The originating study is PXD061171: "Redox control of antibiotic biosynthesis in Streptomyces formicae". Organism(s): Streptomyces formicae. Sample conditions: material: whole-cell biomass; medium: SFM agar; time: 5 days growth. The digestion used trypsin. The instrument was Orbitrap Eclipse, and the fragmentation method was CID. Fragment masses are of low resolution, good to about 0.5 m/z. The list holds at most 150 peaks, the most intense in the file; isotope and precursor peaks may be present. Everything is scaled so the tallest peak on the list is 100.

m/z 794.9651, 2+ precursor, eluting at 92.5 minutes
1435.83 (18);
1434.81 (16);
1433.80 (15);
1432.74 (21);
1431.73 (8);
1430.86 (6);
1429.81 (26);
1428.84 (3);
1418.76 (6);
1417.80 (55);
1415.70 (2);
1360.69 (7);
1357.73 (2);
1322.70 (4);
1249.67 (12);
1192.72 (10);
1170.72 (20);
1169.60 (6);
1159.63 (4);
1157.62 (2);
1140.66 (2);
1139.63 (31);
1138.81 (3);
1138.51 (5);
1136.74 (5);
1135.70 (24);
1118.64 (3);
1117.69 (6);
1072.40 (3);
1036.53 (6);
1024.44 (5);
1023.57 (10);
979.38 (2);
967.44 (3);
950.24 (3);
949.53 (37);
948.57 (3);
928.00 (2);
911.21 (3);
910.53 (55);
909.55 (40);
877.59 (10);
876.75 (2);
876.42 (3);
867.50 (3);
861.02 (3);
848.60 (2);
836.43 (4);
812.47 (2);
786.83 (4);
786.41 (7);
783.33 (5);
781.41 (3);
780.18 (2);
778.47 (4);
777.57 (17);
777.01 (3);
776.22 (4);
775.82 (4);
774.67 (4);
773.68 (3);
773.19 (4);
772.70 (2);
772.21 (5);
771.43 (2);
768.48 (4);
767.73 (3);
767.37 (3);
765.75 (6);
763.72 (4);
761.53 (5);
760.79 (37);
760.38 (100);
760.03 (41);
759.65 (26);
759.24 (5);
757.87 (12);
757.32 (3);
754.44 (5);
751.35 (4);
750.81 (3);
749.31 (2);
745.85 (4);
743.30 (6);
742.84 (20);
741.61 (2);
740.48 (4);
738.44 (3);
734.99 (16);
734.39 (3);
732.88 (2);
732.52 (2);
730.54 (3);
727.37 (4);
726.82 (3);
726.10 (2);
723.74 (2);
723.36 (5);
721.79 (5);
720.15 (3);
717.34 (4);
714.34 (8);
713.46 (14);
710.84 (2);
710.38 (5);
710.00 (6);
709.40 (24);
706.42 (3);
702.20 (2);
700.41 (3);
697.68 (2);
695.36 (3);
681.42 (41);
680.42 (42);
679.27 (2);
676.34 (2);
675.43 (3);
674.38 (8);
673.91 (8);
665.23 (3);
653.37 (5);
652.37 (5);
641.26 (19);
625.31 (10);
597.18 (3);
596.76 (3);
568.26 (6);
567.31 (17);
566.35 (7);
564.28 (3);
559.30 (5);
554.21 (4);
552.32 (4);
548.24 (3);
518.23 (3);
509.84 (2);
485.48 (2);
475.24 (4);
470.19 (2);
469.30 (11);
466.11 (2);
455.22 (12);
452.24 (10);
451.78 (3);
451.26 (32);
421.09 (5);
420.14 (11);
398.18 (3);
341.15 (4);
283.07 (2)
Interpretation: (+304.21)-DFLPVFDK(+304.21) 90%
PTMs: a TMTpro tag on the N-terminus and a TMTpro tag on K8
Calculated monoisotopic mass: 1587.9158 Da
Precursor error: -0.1 ppm
Intensity explained: 18%
Source protein: Uncharacterized protein (KY5_6373, A0A291QI48)
Protein positions: 390-397
Peaks accounted for: b3 at 680.42; y5 at 909.55; y1 at 451.26; b2 at 567.31; b4 at 777.57; y3 at 713.46; y5²⁺ at 455.22; b1 at 420.14; b6 at 1023.57; y3 M+1 at 714.34; y2 at 566.35; b2 M+1 at 568.26; y7 at 1169.60; b6 M+1 at 1024.44; a3 at 652.37; b4 M+1 at 778.47; y4 at 812.47